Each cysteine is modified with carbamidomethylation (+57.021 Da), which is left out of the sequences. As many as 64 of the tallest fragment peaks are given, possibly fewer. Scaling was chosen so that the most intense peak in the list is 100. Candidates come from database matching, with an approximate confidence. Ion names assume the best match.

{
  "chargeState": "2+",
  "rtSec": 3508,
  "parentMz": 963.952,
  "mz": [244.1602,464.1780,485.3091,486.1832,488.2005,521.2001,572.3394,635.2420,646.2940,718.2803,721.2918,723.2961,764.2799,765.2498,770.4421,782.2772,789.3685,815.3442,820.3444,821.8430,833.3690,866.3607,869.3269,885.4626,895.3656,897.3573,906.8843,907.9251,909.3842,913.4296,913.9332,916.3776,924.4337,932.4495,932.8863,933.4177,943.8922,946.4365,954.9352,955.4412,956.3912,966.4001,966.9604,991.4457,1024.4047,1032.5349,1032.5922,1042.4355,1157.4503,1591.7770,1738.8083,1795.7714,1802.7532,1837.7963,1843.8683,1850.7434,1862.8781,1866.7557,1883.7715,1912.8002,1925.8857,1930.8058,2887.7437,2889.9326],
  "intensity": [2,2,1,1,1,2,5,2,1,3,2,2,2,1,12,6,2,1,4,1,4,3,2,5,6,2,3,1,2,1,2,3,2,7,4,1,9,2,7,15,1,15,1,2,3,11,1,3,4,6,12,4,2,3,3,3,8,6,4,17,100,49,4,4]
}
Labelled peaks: [(464.1780, "b4"), (485.3091, "y4"), (521.2001, "b5"), (572.3394, "y5"), (635.2420, "b6"), (718.2803, "b7-CH4SO"), (764.2799, "b7-H2O"), (765.2498, "b7-NH3"), (770.4421, "y7"), (782.2772, "b7"), (885.4626, "y8"), (895.3656, "b8"), (913.4296, "y16^2+"), (913.9332, "y16^2+ isotope"), (954.9352, "p-H2O^2+"), (955.4412, "p-NH3^2+"), (1024.4047, "b9-H2O"), (1032.5349, "y9"), (1042.4355, "b9"), (1157.4503, "b10"), (1591.7770, "y14"), (1738.8083, "y15")]
Peptide call: TSM[+15.9949]QGNM[+15.9949]IFDPTSQLPK - 0.99
Modified residues: oxidation on M3 and oxidation on M7; Calculated mass: 1925.8863 Da; Cleavages seen: 12 of 16; Precursor neutral mass: 1925.889 Da; Order taken from the database: P11-T12, Q14-K17

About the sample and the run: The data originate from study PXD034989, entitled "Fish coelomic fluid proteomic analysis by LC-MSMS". Digestion enzyme: trypsin. Measurements were performed with timsTOF Pro as the instrument.